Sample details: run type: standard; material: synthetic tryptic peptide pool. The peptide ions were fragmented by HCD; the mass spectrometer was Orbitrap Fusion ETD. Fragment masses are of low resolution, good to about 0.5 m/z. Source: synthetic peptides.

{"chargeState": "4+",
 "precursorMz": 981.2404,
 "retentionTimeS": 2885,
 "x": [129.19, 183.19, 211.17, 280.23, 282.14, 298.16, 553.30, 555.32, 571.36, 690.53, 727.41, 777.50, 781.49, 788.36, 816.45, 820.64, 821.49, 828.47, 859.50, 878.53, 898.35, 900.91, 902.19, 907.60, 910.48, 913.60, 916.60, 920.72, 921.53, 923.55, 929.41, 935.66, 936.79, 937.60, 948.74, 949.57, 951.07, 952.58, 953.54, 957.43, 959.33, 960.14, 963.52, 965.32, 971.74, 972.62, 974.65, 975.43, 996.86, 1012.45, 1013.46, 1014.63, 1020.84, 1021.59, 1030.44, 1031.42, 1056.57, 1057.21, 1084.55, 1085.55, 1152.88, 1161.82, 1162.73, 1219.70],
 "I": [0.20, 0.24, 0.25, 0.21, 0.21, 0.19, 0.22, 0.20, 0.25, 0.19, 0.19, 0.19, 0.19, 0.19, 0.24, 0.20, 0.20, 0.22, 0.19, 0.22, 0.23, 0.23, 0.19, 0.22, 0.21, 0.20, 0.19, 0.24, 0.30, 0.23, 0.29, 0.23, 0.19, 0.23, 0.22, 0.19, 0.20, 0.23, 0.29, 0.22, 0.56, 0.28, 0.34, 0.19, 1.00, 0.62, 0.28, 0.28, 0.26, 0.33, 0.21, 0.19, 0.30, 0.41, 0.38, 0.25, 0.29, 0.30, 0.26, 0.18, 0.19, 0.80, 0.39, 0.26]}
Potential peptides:
* APDEQGSMLTPLSASDPLAVTSLSSSSAHPFISNLHTR, probable
Mods: none | Formula: C168H269N47O59S | Precursor mass error: +2.8 ppm | Intensity explained: 28%
Peak identities: y6+ 727.41; y9+ 1084.55; y12++ 690.53; y14++ 777.50; y18++ 971.74; y19++ 1020.84; y20++ 1056.57; y22++ 1161.82; b8+ 816.45; b9+ 929.41; b10+ 1030.44; a8+ 788.36; b10+ M+1 1031.42; y9+ M+1 1085.55